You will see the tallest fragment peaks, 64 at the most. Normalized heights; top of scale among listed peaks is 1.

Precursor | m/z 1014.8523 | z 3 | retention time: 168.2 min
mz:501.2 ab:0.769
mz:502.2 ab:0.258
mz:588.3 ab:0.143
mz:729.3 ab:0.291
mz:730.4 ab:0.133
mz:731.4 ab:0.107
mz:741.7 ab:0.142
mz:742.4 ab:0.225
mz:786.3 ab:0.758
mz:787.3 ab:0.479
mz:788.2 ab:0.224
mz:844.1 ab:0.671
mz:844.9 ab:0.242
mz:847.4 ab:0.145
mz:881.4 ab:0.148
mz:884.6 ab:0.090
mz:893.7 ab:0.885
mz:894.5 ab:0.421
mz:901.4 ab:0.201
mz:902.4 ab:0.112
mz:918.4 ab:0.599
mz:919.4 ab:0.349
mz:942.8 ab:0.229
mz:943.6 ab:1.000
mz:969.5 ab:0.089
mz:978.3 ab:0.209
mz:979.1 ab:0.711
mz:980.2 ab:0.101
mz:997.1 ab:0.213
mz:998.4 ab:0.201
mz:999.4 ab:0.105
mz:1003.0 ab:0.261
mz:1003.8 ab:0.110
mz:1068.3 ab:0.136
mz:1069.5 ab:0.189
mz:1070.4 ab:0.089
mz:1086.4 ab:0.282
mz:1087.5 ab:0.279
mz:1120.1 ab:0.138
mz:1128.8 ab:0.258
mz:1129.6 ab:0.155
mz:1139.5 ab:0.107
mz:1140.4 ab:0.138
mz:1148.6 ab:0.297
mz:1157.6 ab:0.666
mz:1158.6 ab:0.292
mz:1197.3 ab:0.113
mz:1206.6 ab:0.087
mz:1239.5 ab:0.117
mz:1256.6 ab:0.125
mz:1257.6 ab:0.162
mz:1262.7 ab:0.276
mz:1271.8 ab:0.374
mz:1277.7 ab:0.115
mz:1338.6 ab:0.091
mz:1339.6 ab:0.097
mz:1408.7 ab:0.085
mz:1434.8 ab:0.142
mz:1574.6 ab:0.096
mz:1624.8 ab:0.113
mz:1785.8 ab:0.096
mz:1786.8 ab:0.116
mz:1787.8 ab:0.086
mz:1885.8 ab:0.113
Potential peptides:
* [TMT6plex]-NMITGTAPLDGC[Carbamidomethyl]ILVVAAN[Deamidated]DGPMPQTR | toss-up
* [TMT6plex]-NMITGTAPLDGC[Carbamidomethyl]ILVVAANDGPMPQTR with an M+1 precursor | long shot
* [TMT6plex]-N[Deamidated]MITGTAPLDGC[Carbamidomethyl]ILVVAANDGPMPQTR | long shot
Peak annotations, taking the likeliest candidate: {"b15²⁺": 893.7, "y4": 501.2, "y7": 786.3, "b14²⁺": 844.1, "b21²⁺": 1157.6, "b7": 918.4, "b23²⁺": 1271.8, "b7 13C": 919.4, "b21-H2O²⁺": 1148.6, "y6": 729.3, "y10": 1087.5, "b23-H2O²⁺": 1262.7, "y4 13C": 502.2, "y8": 901.4, "y9-H2O": 998.4, "y10-H2O": 1069.5, "y12": 1257.6, "b6": 847.4, "b3": 588.3, "b26²⁺": 1434.8, "b20-H2O²⁺": 1120.1, "y11-H2O": 1140.4, "y6 13C": 730.4, "y12-H2O": 1239.5, "b15 13C": 1786.8, "b22-H2O²⁺": 1197.3, "y8 13C": 902.4, "y13-NH3": 1339.6, "b15": 1785.8, "y13-H2O": 1338.6, "b15-H2O²⁺": 884.6, "b17-H2O²⁺": 969.5, "b22²⁺": 1206.6}

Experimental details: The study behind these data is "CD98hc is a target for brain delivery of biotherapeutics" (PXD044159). Species sampled: Homo sapiens. The proteins underwent trypsin digestion. Fragmentation: CID; instrument: Orbitrap Fusion. MS2 resolution: low (0.5 m/z tolerance).